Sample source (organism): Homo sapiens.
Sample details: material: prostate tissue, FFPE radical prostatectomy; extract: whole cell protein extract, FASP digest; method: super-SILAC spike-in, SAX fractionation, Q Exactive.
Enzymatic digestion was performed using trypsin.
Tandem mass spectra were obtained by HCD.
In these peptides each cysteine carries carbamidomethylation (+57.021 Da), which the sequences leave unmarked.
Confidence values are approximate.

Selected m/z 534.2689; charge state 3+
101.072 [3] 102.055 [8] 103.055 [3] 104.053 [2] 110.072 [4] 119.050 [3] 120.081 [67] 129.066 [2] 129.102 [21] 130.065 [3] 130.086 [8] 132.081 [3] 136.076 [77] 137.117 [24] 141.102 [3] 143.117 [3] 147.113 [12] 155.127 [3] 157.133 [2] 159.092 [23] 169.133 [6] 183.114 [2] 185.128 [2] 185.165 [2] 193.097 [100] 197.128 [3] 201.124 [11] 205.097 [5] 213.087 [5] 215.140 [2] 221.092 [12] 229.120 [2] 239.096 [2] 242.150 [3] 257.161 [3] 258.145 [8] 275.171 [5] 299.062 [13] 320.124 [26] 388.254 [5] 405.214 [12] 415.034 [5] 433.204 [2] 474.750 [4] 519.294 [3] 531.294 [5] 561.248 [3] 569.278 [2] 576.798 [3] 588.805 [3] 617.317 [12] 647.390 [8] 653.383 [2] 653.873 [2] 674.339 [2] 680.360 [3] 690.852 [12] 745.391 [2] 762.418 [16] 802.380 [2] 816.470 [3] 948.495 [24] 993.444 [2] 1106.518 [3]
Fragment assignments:
a2: 193.097
imm(Y): 136.076
imm(F): 120.081
int. FGD: 320.124
y7: 948.495
imm(W): 159.092
y1-H2O: 129.102
y6: 762.418
y10++: 617.317
y11++: 690.852
b2: 221.092
y1: 147.113
int. DI-CO: 201.124
y1-NH3: 130.086
y2-NH3: 258.145
y5: 647.390
y2: 275.171
y8++: 531.294
int. FG: 205.097
y3: 388.254
y7++: 474.750
imm(Q): 101.072
y2-H2O: 257.161
y9++: 588.805
int. LQ: 242.150
int. WDKM: 561.248
y4: 519.294
int. FGDI: 433.204
imm(M): 104.053
y6-NH3: 745.391
int. DI: 229.120
Top candidate: GYFGDIWDKMLQK
P(correct): 99%
Mods: none
Precursor mass error: +5.8 ppm
Share of listed intensity explained: 78%
Backbone bonds with an ion: 11 of 12
Species: Homo sapiens
Measured neutral mass: 1599.785 Da
Order not shown by the fragments: G1-Y2